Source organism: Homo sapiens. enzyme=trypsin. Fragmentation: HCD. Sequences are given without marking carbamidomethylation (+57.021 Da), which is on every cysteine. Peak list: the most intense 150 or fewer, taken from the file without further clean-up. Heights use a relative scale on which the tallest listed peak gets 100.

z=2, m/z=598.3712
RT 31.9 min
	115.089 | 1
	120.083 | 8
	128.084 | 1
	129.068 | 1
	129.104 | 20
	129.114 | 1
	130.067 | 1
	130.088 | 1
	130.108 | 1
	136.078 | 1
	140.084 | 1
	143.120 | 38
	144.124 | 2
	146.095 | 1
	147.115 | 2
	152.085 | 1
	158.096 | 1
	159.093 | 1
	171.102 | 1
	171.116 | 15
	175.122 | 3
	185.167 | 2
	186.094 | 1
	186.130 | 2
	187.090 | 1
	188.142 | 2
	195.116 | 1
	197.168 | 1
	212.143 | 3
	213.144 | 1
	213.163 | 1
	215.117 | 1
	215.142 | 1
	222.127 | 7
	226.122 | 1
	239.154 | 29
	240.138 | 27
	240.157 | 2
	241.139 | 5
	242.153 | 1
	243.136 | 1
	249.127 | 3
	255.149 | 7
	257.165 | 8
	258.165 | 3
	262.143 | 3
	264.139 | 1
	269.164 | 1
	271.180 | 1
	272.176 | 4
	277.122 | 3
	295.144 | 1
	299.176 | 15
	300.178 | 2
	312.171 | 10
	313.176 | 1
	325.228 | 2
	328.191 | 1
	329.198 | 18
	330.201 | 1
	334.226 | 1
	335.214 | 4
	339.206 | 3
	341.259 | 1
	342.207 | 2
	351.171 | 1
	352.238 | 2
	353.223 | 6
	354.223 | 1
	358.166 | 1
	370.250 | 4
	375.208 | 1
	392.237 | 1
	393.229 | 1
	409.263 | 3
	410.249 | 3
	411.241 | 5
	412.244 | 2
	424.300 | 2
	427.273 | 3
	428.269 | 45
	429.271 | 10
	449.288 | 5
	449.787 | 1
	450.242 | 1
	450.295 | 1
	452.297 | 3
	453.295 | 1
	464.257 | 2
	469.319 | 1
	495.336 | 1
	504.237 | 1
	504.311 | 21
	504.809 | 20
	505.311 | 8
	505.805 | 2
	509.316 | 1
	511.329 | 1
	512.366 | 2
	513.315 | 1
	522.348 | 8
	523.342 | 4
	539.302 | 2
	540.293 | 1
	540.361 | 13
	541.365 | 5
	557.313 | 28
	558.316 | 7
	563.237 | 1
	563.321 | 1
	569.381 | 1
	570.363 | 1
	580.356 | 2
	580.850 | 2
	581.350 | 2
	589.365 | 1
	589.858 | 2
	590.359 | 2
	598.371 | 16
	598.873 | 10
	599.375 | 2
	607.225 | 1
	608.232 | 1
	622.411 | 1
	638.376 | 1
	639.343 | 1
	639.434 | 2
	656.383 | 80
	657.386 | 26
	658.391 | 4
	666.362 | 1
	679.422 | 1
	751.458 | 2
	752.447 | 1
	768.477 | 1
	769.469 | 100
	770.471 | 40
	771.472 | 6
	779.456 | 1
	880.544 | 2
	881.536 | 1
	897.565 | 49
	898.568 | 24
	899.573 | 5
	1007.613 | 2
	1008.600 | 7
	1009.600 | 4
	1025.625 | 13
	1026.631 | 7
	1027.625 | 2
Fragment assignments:
129.114 → Imm-R
158.096 → y(1)-NH3+
175.122 → y(1)+
185.167 → internal IV-CO
213.163 → internal IV
255.149 → y(2)-NH3+
272.176 → y(2)+
312.171 → y(3)-NH3+
313.176 → y(3)-NH3+ isotope
328.191 → internal VEV
329.198 → y(3)+
330.201 → y(3)+ isotope
341.259 → internal VKI
342.207 → internal IVE
411.241 → y(4)-NH3+
412.244 → y(4)-NH3+ isotope
428.269 → y(4)+
429.271 → y(4)+ isotope
449.288 → y(8)++
449.787 → y(8)++ isotope
523.342 → b(4)-NH3+
539.302 → y(5)-H2O+
557.313 → y(5)+
558.316 → y(5)+ isotope
589.858 → p-NH3++
590.359 → p-NH3++ isotope
622.411 → b(5)-NH3+
638.376 → y(6)-H2O+
639.434 → b(5)+
656.383 → y(6)+
657.386 → y(6)+ isotope
658.391 → y(6)+ 2nd isotope
751.458 → b(6)-NH3+
752.447 → y(7)-NH3+
768.477 → b(6)+
769.469 → y(7)+
770.471 → y(7)+ isotope
771.472 → y(7)+ 2nd isotope
880.544 → y(8)-NH3+
897.565 → y(8)+
898.568 → y(8)+ isotope
899.573 → y(8)+ 2nd isotope
Top hit: (carb)-RVKIVEVGPR [secure, 99%]
Chemical formula: C52H94N18O14 | Theoretical neutral mass: 1194.7197 Da | Mass error: +6.8 ppm | Intensity explained: 54% | Bonds covered: 8 of 9 | Organism: Homo sapiens | Stretches of unproven order: R1-V2